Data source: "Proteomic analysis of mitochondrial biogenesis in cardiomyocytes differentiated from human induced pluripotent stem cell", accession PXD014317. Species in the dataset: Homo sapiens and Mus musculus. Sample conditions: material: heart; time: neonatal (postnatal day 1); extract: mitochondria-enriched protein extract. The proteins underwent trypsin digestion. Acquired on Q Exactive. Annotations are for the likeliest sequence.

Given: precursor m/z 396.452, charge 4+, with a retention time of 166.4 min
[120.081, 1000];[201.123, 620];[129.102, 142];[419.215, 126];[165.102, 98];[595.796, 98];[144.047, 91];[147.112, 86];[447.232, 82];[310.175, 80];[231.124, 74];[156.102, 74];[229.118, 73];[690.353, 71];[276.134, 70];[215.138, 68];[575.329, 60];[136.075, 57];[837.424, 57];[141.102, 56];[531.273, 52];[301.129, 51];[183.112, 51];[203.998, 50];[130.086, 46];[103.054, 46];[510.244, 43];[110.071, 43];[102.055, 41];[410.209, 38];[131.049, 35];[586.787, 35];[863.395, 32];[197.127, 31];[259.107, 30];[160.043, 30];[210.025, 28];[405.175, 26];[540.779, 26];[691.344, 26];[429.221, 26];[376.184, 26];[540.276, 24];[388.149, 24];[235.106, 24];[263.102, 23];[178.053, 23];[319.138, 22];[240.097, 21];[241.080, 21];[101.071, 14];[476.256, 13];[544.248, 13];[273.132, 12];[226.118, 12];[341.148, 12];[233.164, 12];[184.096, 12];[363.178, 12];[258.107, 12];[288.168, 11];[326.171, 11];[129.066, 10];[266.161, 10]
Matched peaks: {"147.112": "y1", "310.175": "y2", "447.232": "y3", "575.329": "y4", "288.168": "y4^2", "690.353": "y5", "837.424": "y6", "419.215": "y6^2", "540.276": "y8^2", "229.118": "b2", "376.184": "b3", "129.102": "y1-H2O", "130.086": "y1-NH3", "429.221": "y3-H2O", "410.209": "y6-H2O^2", "531.273": "y8-H2O^2", "595.796": "y9-NH3^2", "201.123": "a2", "235.106": "internal FD-CO", "240.097": "internal QE-H2O", "258.107": "internal QE", "263.102": "internal FD", "266.161": "internal KH", "273.132": "internal HY-CO", "276.134": "internal FQ", "301.129": "internal HY", "405.175": "internal FQE", "544.248": "internal DKHY", "101.071": "Q immonium", "102.055": "E immonium", "110.071": "H immonium", "120.081": "F immonium", "136.075": "Y immonium", "540.779": "y8^2+i"}
First choice: DIFQEIFDKHYK
Assignment confidence: almost certain
Elemental formula: C75H107N17O21; Matched intensity: 74%; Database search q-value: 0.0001; Residues the ladder does not order: D1-I2, E5-I6